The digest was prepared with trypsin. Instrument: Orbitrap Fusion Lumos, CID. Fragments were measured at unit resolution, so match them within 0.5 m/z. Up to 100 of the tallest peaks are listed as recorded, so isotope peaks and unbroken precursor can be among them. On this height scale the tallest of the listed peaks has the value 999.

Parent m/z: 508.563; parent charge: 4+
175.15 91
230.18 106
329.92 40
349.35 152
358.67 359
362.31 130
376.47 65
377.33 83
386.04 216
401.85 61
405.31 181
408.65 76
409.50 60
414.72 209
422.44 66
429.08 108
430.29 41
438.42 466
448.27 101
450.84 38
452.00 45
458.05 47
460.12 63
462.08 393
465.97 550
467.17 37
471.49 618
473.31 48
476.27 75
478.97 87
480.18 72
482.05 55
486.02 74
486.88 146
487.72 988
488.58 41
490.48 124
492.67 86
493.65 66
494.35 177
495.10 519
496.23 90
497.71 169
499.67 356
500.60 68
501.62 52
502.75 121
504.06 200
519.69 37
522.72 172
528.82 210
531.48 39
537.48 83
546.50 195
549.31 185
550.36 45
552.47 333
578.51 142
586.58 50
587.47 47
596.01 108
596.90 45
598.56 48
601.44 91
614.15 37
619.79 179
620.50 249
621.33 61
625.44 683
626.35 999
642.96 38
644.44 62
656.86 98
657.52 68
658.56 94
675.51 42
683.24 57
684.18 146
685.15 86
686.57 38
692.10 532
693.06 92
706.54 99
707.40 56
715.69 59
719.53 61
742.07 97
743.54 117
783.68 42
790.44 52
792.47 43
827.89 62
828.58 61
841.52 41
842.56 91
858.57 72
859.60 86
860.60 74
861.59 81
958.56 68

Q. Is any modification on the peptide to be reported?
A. Yes. On the peptide: a TMT 6/10/11-plex tag on the N-terminus, a TMT 6/10/11-plex tag on K1 and a TMT 6/10/11-plex tag on K3.

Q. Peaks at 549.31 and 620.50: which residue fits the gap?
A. For a gap of 71.19, the match is alanine (A), with residue mass 71.04.

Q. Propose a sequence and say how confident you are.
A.
- [+229.1629]-K[+229.1629]EK[+229.1629]PAAVATAMAR | 0.99

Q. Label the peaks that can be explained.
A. [(175.15, "y1"), (358.67, "b2^2+"), (377.33, "y3"), (438.42, "b6^3+"), (448.27, "y4"), (471.49, "b7^3+"), (495.10, "b8^3+"), (537.48, "b3^2+"), (549.31, "y5"), (550.36, "y5 M+1"), (552.47, "b10^3+"), (620.50, "y6"), (621.33, "y6 M+1"), (656.86, "b6^2+"), (658.56, "y11^2+"), (706.54, "b7^2+"), (719.53, "y7"), (742.07, "b8^2+"), (790.44, "y8"), (792.47, "b9^2+"), (861.59, "y9"), (958.56, "y10")]

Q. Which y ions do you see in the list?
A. y1, y3, y4, y5, y6, y7, y8, y9, y10 and y11.

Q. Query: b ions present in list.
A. b2, b3, b6, b7, b8, b9 and b10.